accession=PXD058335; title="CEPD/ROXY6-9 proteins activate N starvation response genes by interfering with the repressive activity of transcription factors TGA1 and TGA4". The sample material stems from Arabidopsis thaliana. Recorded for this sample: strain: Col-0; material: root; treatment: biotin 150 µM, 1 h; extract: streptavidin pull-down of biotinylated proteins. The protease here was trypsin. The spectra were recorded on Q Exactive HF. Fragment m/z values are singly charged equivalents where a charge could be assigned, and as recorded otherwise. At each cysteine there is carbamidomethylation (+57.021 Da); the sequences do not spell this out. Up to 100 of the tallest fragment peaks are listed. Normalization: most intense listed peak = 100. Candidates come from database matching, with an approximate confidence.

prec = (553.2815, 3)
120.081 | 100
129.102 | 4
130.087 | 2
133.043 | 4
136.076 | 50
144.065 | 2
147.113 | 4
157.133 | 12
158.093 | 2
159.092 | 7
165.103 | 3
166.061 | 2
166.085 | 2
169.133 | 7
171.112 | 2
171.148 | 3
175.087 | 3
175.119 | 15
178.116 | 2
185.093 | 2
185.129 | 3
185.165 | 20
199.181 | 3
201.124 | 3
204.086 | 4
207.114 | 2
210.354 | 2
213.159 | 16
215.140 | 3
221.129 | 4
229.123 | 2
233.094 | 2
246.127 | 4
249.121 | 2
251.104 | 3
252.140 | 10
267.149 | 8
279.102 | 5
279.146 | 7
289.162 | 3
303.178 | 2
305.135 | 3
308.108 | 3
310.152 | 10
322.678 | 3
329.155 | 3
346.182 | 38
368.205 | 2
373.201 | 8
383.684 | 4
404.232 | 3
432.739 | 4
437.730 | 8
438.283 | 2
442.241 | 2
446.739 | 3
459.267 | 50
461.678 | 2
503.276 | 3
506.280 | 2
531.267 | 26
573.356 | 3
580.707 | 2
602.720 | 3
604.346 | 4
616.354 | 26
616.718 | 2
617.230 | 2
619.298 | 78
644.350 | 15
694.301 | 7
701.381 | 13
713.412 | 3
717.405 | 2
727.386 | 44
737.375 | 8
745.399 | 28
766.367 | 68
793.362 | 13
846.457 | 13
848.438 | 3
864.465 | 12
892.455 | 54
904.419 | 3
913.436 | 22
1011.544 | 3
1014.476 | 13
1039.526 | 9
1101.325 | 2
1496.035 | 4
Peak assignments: F immonium 120.08 | y5+ 619.30 | y6+ 766.37 | Y immonium 136.08 | y4+ 459.27 | b6-H2O+ 727.39 | y3+ 346.18 | b6+ 745.40 | b4+ 531.27 | a5+ 616.35 | y7+ 913.44 | b5+ 644.35 | y1+ 175.12 | y8+ 1014.48 | y5++ 310.15 | b8+ 1039.53 | b7-H2O++ 437.73 | b6++ 373.20 | int(TF-CO) 221.13 | y6++ 383.68 | C(cam) immonium 133.04 | a8+ 1011.54 | int(LT) 215.14 | int(FC) 308.11 | y2+ 289.16 | b7++ 446.74 | b5++ 322.68 | y3-NH3+ 329.16 | b3+ 368.21 | y4-NH3+ 442.24 | a6+ 717.41 | int(TF) 249.12 | y1-NH3+ 158.09 | int(LG) 171.11
Sequences that fit:
1) PRNYLTFFCLGNR, 99%
PTMs: only the fixed ones
Elemental formula: C75H112N22O19S
Intensity explained: 67%
Bond coverage: 10 of 12
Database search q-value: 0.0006
Observed mass: 1656.823 Da